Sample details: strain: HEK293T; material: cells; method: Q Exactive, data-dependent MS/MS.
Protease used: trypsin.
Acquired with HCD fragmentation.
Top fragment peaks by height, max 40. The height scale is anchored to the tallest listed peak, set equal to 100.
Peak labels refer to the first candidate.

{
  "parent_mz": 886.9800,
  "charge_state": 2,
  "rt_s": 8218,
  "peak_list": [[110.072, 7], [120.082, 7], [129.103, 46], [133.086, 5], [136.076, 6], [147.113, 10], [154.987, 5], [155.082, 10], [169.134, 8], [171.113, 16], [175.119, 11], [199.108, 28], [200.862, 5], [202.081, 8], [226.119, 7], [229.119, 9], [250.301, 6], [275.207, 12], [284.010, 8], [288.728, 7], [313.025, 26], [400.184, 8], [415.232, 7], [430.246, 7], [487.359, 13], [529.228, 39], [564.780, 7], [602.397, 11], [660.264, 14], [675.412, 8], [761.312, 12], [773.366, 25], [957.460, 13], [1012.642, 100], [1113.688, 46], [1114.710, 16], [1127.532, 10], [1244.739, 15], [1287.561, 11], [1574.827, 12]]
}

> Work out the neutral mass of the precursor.
From (m/z − 1.00728) × 2 we get 1771.945 Da.

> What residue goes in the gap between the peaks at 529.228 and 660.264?
Observed 131.036, residue mass 131.040, matched to methionine (M).

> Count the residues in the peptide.
16 residues long.

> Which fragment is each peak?
y1-H2O: 129.103
y1: 147.113
a2: 171.113
b2: 199.108
int SN: 202.081
int ID: 229.119
y2: 275.207
b4: 400.184
y4: 487.359
b5: 529.228
y5: 602.397
b6: 660.264
b7: 761.312
y9: 1012.642
y10: 1113.688
y11: 1244.739
y14: 1574.827

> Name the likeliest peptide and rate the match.
1) TPSNEMTPVTIDLVKK (prob. 0.99)

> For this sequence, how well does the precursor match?
m/z calculated: 886.9768. Resulting error: +3.6 ppm.

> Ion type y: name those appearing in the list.
y1, y2, y4, y5, y9, y10, y11 and y14.

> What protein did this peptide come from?
PAX3- and PAX7-binding protein 1 (PAXBP1, Q9Y5B6), residues 378 to 393.